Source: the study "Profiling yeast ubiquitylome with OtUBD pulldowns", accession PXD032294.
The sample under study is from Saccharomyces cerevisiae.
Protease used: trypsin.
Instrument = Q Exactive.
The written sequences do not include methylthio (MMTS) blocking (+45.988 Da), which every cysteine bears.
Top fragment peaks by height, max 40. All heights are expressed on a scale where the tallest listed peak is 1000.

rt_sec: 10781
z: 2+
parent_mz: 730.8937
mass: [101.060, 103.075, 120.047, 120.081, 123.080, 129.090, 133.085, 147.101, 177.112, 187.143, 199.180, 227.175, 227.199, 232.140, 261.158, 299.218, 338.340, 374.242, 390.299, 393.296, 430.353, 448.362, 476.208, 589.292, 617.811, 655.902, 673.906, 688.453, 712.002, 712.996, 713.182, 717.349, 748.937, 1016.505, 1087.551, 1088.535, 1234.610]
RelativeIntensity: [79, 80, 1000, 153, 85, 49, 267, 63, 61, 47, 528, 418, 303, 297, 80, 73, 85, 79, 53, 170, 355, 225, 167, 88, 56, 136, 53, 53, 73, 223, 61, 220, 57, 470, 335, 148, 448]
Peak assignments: 232.140 = y(2) +GR, 476.208 = y(4) +ED, 589.292 = y(5) +L, 717.349 = y(6) +Q, 1016.505 = y(8) +GK[Glutaryl], 1087.551 = y(9) +A, 1234.610 = y(10) +F, 617.811 = y(10) 2+, 227.175 = b(2) +LI, 374.242 = b(3) +F, 199.180 = a(2), 261.158 = int IF, 120.081 = Imm-F
Putative peptide: LIFAGK[Glutaryl]QLEDGR
Match probability: 90%
Modifications: glutarylation on K6; Molecular formula: C65H105N17O21; Bonds covered: 7 of 11; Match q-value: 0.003; Order not fixed by the main ion series: G5-K6, E9-D10, G11-R12